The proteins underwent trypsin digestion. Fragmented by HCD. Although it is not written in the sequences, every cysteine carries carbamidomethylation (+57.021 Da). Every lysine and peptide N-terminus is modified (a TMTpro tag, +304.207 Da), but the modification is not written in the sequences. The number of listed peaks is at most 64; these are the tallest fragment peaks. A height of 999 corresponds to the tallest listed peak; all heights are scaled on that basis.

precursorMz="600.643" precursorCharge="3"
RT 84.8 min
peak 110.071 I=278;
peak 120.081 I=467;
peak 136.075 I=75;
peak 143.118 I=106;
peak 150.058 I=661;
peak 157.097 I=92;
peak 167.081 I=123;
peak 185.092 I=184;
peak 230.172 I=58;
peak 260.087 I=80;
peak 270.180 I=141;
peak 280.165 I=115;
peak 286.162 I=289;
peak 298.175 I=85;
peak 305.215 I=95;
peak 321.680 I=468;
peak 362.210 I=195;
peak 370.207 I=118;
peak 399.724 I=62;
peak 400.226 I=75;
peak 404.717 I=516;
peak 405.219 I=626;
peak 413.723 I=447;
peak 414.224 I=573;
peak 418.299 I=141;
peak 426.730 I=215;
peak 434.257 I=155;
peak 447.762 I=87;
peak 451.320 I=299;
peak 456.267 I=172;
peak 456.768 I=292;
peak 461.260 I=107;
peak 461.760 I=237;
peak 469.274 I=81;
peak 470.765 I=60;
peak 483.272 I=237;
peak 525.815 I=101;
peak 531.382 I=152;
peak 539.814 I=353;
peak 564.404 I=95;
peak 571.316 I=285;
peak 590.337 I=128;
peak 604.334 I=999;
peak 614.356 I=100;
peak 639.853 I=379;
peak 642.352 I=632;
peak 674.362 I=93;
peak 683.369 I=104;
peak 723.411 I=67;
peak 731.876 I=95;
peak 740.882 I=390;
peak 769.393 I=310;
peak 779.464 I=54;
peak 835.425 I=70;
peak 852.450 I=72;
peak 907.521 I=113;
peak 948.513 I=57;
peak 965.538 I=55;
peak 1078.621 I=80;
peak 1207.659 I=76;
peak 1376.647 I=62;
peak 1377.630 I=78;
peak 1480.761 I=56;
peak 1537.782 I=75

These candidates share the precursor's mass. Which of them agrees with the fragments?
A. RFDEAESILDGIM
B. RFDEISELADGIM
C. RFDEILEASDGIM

C, sequence RFDEILEASDGIM.

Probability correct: 99%
Peak assignments:
120.081: F immonium
150.058: y1+
260.087: int(SDG)
305.215: whole tag
362.210: b3++
426.730: b4++
483.272: b5++
539.814: b6++
604.334: b7++
639.853: b8++
674.362: b9-H2O++
683.369: b9++
723.411: b3+
731.876: b10-H2O++
740.882: b10++
769.393: b11++
835.425: b4-NH3+
852.450: b4+
948.513: b5-NH3+
965.538: b5+
1078.621: b6+
1207.659: b7+
1480.761: b10+
1537.782: b11+